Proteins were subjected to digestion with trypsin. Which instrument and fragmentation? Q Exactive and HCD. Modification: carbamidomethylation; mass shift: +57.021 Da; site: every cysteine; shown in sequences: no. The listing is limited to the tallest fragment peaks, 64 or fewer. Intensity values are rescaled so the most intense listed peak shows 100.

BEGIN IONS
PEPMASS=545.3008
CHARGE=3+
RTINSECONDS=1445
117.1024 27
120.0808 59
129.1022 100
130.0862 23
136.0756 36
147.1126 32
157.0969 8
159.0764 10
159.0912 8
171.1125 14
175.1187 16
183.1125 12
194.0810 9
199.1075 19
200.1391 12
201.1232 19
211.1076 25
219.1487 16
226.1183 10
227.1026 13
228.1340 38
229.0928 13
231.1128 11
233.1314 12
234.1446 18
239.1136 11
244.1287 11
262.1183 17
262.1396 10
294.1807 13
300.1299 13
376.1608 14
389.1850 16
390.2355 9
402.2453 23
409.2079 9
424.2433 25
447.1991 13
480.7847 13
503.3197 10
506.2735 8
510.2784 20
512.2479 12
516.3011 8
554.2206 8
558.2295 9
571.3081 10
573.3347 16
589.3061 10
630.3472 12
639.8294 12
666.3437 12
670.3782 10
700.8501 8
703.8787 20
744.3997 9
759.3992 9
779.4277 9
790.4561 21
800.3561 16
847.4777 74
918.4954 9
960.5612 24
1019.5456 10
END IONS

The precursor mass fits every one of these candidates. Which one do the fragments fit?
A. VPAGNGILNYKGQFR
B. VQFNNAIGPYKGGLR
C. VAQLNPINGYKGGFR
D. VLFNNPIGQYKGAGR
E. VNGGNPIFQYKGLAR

VQFNNAIGPYKGGLR, option B. Count the b and y ions that match: 1 for A, 11 for B, 3 for C, 2 for D and 1 for E.

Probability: 99%
Annotation: 175.12 y1, 402.25 y4, 790.46 y7, 847.48 y8, 424.24 y8²⁺, 960.56 y9, 480.78 y9²⁺, 516.30 y10²⁺, 630.35 y12²⁺, 703.88 y13²⁺, 228.13 b2, 759.40 y14-NH3²⁺, 211.11 b2-NH3, 200.14 a2, 300.13 internal NNA, 376.16 internal FNN, 447.20 internal FNNA, 120.08 imm. F, 136.08 imm. Y